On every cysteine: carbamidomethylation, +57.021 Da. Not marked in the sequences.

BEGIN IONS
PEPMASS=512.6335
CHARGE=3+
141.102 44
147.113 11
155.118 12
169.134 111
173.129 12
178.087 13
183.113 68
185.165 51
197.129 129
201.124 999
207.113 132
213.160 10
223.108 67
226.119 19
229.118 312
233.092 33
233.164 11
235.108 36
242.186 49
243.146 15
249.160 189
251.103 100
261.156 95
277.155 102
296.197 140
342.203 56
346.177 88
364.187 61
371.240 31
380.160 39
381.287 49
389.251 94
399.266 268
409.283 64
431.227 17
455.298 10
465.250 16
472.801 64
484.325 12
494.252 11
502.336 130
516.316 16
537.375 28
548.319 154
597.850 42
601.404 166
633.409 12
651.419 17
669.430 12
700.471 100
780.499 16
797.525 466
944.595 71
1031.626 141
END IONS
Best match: DLLYSFPVVIKNK
Match confidence: 99%
Other contenders: -
Share of listed intensity explained: 91%; Backbone bonds with an ion: 11 of 12; Protein match: Malate dehydrogenase, cytoplasmic (Mdh1, P14152); Protein positions: 283-295; Organism: Mus musculus; Measured neutral mass: 1534.879 Da; Order not shown by the fragments: D1-L2
Assigned peaks: 201.124 is a2, 797.525 is y7, 229.118 is b2, 399.266 is y7 2+, 249.160 is int(LY-CO), 601.404 is y5, 1031.626 is y9, 296.197 is int(PVV), 207.113 is int(SF-CO), 502.336 is y4, 197.129 is int(PV), 169.134 is int(PV-CO), 277.155 is int(LY), 700.471 is y6, 251.103 is int(YS), 261.156 is y2, 389.251 is y3, 346.177 is int(LYS-H2O), 944.595 is y8, 223.108 is int(YS-CO), 472.801 is y8 2+, 409.283 is int(PVVI), 364.187 is int(LYS), 342.203 is b3, 185.165 is int(VI-CO), 242.186 is int(IK), 597.850 is y10 2+, 235.108 is int(SF), 233.092 is int(YS-H2O), 371.240 is y3-H2O, 537.375 is int(PVVIK), 431.227 is int(SFPV), 651.419 is int(PVVIKN), 516.316 is y9 2+, 780.499 is y7-NH3, 243.146 is y2-H2O, 484.325 is y4-H2O, 147.113 is y1, 213.160 is int(VI), 455.298 is int(VIKN)

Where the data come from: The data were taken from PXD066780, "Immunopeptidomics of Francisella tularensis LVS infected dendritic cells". The peptides were measured without protease digestion. Analysis was carried out on Q Exactive.